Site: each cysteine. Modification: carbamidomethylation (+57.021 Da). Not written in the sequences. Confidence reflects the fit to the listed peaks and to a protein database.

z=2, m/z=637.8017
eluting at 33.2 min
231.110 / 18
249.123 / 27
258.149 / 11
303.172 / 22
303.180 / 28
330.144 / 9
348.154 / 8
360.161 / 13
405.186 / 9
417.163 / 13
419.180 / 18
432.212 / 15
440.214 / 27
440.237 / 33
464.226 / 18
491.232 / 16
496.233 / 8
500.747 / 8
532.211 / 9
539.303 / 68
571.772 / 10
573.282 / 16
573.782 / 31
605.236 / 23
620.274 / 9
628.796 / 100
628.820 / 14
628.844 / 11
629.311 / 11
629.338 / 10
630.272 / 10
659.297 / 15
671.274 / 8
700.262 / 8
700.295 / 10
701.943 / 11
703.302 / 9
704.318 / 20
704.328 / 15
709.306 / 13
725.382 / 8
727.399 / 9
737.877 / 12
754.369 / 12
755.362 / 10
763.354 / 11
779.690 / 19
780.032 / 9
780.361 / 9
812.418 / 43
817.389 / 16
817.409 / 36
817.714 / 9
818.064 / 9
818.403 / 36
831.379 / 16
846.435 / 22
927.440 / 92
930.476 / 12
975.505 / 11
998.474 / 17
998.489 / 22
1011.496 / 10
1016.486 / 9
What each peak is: 249.123 (a(2)), 303.180 (y(2)), 330.144 (b(3)-H2O), 348.154 (b(3)), 440.237 (y(3)), 464.226 (y(7)++), 491.232 (y(8)-NH3++), 532.211 (b(5)-H2O), 539.303 (y(4)), 573.282 (y(9)++), 628.796 (p-H2O++), 725.382 (y(5)), 812.418 (y(6)), 927.440 (y(7)), 998.474 (y(8))
Call: EFADSWVHQR
ID confidence: 0.99
PTMs: none
From protein: Aminopeptidase (NEF87_002582, A0ABY6HVA7)
Location: 428-437
Protein's organism: Candidatus Lokiarchaeum

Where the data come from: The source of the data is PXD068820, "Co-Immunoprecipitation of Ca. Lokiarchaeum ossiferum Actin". This one is from Candidatus Lokiarchaeum ossiferum. Mild formaldehyde crosslinking, detergent lysis, anti-Lokiactin or IgG magnetic-bead IP; on-bead LysC/trypsin digestion, C18 StageTips; nanoLC (Aurora C18, 60 min gradient) on timsTOF HT in DDA-PASEF mode; FragPipe label-free quantification. Proteolysis was carried out with trypsin. The peptides were measured on timsTOF HT.